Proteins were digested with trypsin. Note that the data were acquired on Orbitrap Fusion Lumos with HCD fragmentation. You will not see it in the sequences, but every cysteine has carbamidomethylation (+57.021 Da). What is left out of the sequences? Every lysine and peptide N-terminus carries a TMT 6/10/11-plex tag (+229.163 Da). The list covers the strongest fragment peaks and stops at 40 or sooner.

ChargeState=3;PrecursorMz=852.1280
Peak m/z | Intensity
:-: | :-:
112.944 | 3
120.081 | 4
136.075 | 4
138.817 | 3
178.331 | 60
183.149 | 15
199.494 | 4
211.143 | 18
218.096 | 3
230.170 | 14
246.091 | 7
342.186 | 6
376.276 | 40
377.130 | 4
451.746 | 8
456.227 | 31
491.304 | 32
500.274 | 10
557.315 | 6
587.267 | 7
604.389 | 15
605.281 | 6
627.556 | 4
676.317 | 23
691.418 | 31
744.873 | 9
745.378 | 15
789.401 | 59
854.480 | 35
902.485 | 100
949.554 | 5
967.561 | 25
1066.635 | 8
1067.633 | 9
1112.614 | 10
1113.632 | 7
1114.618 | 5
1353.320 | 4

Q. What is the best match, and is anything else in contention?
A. DMEALLPLMNMVIYSIDK [0.99]

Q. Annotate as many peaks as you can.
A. {"imm. Y": 136.075, "int. LP-CO": 183.149, "int. LP": 211.143, "int. MN-CO": 218.096, "whole tag": 230.170, "int. MN": 246.091, "int. PLM": 342.186, "y1": 376.276, "int. MNM": 377.130, "int. PLMN": 456.227, "y2": 491.304, "b3-H2O": 587.267, "y3": 604.389, "b3": 605.281, "b4": 676.317, "y4": 691.418, "b5": 789.401, "y5": 854.480, "b6": 902.485, "y6-H2O": 949.554, "y6": 967.561, "y7": 1066.635, "y7 iso1": 1067.633, "b8": 1112.614}

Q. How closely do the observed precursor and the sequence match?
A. Since the calculated m/z is 852.1294, the error works out to -1.6 ppm.

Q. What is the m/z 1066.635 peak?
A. What appears at m/z 1066.635 is y7, namely the last 7 residues (VIYSIDK), charge 1+.

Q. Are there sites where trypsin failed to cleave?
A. No missed cleavages.